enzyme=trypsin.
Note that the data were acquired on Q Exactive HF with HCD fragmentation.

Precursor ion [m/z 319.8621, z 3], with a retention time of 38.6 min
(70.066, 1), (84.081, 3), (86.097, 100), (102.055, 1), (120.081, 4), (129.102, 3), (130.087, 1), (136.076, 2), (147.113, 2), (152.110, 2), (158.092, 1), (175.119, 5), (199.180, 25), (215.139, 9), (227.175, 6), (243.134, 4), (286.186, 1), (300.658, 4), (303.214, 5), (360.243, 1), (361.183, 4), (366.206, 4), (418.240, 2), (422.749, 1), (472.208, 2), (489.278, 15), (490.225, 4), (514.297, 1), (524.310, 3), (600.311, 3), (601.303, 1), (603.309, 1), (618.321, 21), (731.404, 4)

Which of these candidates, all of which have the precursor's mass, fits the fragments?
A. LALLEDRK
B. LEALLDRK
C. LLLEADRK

Choice C (LLLEADRK).

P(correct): 99%
Identified fragments: y1 (147.11); y2 (303.21); y2^2 (152.11); y3 (418.24); y4 (489.28); y5 (618.32); y6 (731.40); y6^2 (366.21); y7^2 (422.75); b2 (227.18); y1-H2O (129.10); y1-NH3 (130.09); y2-NH3 (286.19); y5-H2O (600.31); y5-H2O^2 (300.66); a2 (199.18); int(LE-CO) (215.14); int(LE) (243.13); immonium K-NH3 (84.08); immonium L/I (86.10); immonium E (102.06)